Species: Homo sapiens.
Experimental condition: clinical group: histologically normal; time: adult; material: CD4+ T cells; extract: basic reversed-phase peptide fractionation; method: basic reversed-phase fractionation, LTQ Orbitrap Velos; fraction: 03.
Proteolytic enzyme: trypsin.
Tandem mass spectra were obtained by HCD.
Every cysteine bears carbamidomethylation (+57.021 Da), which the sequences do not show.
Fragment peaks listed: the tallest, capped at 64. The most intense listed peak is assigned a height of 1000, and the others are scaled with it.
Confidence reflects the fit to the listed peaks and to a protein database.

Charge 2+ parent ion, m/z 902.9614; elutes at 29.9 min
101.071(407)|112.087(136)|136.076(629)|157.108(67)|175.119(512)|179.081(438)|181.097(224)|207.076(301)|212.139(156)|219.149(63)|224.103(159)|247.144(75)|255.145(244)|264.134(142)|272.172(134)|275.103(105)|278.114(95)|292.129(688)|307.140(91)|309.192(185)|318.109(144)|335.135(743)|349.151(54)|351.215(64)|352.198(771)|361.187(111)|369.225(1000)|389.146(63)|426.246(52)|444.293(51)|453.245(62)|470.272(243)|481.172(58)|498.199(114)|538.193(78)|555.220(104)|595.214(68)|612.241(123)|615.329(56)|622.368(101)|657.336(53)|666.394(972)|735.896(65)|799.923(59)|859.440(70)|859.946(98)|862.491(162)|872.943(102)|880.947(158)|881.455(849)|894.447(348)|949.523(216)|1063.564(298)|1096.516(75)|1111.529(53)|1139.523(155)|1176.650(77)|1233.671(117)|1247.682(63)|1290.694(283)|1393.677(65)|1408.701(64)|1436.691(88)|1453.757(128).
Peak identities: 369.225 = y3, 666.394 = y6, 352.198 = y3-NH3, 335.135 = b2, 292.129 = internal QY, 136.076 = immonium Y, 175.119 = y1, 179.081 = a1, 101.071 = immonium Q, 894.447 = p-NH3^2, 207.076 = b1, 1063.564 = y10-NH3, 1290.694 = y13-NH3, 255.145 = y2-NH3, 470.272 = y4, 949.523 = y9-NH3, 862.491 = y8-NH3, 1139.523 = b10, 318.109 = b2-NH3, 264.134 = internal QY-CO, 112.087 = immonium R-NH3, 272.172 = y2, 1453.757 = y14-NH3, 612.241 = b5, 1233.671 = y12-NH3, 498.199 = b3, 555.220 = b4, 278.114 = internal YGG, 307.140 = a2, 1436.691 = b13, 538.193 = b4-NH3, 1176.650 = y11-NH3, 595.214 = b5-NH3, 157.108 = y1-H2O, 735.896 = y14^2, 351.215 = y3-H2O, 1408.701 = a13, 453.245 = y4-NH3, 799.923 = y15^2, 481.172 = b3-NH3, 349.151 = internal QYG, 1111.529 = a10
Proposed sequence: [Carbamyl]-YQYGGLNSGRPVTPPR
Posterior probability: 99%
Mods: carbamylation on the N-terminus
Theoretical neutral mass: 1803.9016 Da
Mass error: +3.7 ppm
Matched intensity: 78%
Protein match: Serine/threonine-protein phosphatase PP1-beta catalytic subunit (PPP1CB, P62140)
Precursor neutral mass: 1803.908 Da
Stretches of unproven order: L6-R10, P11-V12